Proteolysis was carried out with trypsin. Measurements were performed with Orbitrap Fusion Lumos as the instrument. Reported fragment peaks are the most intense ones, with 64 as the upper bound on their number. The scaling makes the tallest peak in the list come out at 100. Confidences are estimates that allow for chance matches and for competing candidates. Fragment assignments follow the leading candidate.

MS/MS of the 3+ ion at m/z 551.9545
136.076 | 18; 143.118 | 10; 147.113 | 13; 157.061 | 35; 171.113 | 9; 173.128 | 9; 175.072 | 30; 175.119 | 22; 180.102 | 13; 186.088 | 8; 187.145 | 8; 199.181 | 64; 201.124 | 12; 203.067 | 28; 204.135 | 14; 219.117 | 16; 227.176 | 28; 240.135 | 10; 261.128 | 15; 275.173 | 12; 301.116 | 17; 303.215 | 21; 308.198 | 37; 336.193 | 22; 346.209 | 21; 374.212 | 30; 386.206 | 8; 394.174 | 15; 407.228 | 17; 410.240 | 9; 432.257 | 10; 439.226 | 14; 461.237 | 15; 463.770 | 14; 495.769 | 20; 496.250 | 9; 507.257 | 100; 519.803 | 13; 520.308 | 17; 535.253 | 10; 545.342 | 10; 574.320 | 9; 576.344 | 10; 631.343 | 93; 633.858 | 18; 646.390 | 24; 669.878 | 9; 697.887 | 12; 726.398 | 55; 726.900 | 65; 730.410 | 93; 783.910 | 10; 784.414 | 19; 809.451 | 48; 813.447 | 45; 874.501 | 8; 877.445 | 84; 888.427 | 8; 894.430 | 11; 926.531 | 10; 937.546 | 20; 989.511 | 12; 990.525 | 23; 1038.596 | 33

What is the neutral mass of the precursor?
It is 1652.842 Da, since (m/z − 1.00728) × 3 gives that value.

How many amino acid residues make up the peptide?
Residue count: 15.

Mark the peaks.
y1	175.119
y2	303.215
y3	432.257
y4	545.342
y5	646.390
y6	809.451
y7	937.546
y8	1038.596
y8 2+	519.803
y9 2+	576.344
y10 2+	633.858
y12 2+	697.887
y13 2+	726.398
y14 2+	783.910
b2	203.067
a2	175.072
internal GGA	186.088
internal DGGA	301.116
immonium Y	136.076
y13 2+ isotope	726.900
y14 2+ isotope	784.414

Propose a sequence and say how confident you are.
SDGGADITKYTIEKR, 0.99